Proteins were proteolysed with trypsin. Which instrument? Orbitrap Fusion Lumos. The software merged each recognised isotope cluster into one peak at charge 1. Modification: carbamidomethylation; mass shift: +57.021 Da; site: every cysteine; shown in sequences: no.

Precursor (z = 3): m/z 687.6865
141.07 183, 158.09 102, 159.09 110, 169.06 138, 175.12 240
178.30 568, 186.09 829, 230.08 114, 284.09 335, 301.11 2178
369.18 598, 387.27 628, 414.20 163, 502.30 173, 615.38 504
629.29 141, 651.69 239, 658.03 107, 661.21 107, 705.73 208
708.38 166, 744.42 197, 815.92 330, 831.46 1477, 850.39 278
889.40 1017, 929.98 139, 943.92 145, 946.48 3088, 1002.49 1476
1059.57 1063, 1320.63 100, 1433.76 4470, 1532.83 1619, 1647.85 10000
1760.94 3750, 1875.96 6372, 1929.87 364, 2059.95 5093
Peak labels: none
Best hit: no peptide assigned
Observed mass: 2060.038 Da